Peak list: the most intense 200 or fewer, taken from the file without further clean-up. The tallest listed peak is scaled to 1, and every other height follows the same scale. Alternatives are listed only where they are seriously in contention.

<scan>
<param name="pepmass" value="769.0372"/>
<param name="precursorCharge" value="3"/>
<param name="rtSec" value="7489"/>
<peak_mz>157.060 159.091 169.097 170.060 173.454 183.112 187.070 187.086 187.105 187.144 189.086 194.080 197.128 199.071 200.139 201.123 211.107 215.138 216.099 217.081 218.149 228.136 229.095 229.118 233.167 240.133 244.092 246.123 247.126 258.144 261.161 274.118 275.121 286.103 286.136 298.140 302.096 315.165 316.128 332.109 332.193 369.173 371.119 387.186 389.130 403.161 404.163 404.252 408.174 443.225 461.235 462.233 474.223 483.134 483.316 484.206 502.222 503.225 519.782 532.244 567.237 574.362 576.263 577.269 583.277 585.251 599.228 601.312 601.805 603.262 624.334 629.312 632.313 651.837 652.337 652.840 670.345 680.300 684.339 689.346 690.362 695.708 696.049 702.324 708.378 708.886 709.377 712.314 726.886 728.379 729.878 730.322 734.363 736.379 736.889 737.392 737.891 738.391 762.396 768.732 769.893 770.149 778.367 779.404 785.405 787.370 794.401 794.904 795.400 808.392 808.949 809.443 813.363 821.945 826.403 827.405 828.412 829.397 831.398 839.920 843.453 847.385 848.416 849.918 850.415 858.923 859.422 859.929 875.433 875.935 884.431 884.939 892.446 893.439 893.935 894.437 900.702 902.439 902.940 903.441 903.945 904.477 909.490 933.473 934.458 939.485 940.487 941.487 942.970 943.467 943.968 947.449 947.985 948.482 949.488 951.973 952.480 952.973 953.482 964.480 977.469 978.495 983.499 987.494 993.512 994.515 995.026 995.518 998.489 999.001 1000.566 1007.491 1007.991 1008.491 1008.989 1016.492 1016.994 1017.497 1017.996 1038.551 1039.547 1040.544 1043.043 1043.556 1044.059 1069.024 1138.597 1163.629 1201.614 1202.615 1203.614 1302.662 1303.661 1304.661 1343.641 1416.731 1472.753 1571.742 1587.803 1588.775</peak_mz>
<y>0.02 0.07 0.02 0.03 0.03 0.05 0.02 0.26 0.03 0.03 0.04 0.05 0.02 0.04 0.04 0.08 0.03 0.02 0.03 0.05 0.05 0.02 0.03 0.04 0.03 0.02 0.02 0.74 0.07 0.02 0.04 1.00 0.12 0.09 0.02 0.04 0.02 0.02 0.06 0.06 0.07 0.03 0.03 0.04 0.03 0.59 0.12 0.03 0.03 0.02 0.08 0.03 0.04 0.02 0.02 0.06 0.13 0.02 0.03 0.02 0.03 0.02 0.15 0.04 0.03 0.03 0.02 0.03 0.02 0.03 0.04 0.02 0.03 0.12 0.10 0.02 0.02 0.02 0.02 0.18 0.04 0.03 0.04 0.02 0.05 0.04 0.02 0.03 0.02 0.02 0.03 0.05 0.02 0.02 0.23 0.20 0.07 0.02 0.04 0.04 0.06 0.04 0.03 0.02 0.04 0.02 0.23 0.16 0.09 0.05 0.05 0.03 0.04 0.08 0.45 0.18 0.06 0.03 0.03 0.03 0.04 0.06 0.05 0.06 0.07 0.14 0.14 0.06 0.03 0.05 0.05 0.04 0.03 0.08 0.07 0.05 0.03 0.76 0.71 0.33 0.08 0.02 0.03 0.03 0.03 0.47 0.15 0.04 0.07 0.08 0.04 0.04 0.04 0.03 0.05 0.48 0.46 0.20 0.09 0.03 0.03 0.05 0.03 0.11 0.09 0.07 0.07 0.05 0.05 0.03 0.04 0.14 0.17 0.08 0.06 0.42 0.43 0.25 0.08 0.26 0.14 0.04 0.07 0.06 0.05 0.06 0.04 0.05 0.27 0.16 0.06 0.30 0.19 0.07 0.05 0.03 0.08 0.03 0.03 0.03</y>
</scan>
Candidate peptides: {"SWEVSEDGLTYVIHLDENAK": "secure"}
Modifications: none; Calculated mass: 2304.0910 Da; Precursor error: -0.5 ppm; Backbone bonds with an ion: 17 of 19; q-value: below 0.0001; Organism: [Clostridium] asparagiforme
Marked peaks:
274.118 → b2
902.439 → y16(2+)
246.123 → a2
902.940 → y16(2+) isotope
403.161 → b3
951.973 → y17(2+)
939.485 → y8
952.480 → y17(2+) isotope
826.403 → y7
1016.994 → y18(2+) isotope
1016.492 → y18(2+)
903.441 → y16(2+) 2nd isotope
1302.662 → y11
1201.614 → y10
1038.551 → y9
1017.497 → y18(2+) 2nd isotope
794.401 → y14(2+)
736.889 → y13(2+)
737.392 → y13(2+) isotope
952.973 → y17(2+) 2nd isotope
1303.661 → y11 isotope
689.346 → y6
827.405 → y7 isotope
1007.991 → y18-H2O(2+) isotope
794.904 → y14(2+) isotope
1202.615 → y10 isotope
576.263 → y5
940.487 → y8 isotope
1007.491 → y18-H2O(2+)
858.923 → y15(2+)
859.422 → y15(2+) isotope
1039.547 → y9 isotope
502.222 → b4
275.121 → b2 isotope
404.163 → b3 isotope
651.837 → y11(2+)
652.337 → y11(2+) isotope
795.400 → y14(2+) 2nd isotope
953.482 → y17(2+) 3rd isotope
1008.491 → y18-H2O(2+) 2nd isotope
903.945 → y16(2+) 3rd isotope
461.235 → y4
1472.753 → y13
893.439 → y16-H2O(2+)
201.123 → y2-NH3
943.467 → y17-H2O(2+) isotope
1017.996 → y18(2+) 3rd isotope
893.935 → y16-H2O(2+) isotope
159.091 → imm(W)
247.126 → a2 isotope
332.193 → y3
942.970 → y17-H2O(2+)
1304.661 → y11 2nd isotope
850.415 → y15-NH3(2+)
737.891 → y13(2+) 2nd isotope
1008.989 → y18-H2O(2+) 3rd isotope
1203.614 → y10 2nd isotope
316.128 → internal-WE
859.929 → y15(2+) 2nd isotope
828.412 → y7 2nd isotope
849.918 → y15-H2O(2+)
332.109 → internal-SED
218.149 → y2
894.437 → y16-H2O(2+) 2nd isotope
708.378 → y12(2+)
808.392 → y7-H2O
217.081 → internal-SE
941.487 → y8 2nd isotope
387.186 → internal-DGLT
1040.544 → y9 2nd isotope
189.086 → internal-SE-CO
199.071 → internal-SE-H2O
785.405 → y14-H2O(2+)
229.118 → internal-EV
708.886 → y12(2+) isotope
943.968 → y17-H2O(2+) 2nd isotope
577.269 → y5 isotope
200.139 → y2-H2O
519.782 → y9(2+)
601.312 → y10(2+)
211.107 → internal-EV-H2O
187.144 → internal-LT-CO
389.130 → internal-SEDG
1587.803 → y14
216.099 → internal-EN-CO
187.105 → internal-VS
652.840 → y11(2+) 2nd isotope
738.391 → y13(2+) 3rd isotope
244.092 → internal-EN
197.128 → internal-LT-H2O
503.225 → b4 isotope
315.165 → y3-NH3
302.096 → internal-EDG
169.097 → internal-VS-H2O
728.379 → y13-NH3(2+)
443.225 → y4-H2O
215.138 → internal-LT

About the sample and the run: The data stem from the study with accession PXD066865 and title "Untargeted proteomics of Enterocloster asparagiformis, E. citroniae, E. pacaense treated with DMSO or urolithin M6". Proteins were digested with trypsin. What were the spectra measured on? Orbitrap Fusion.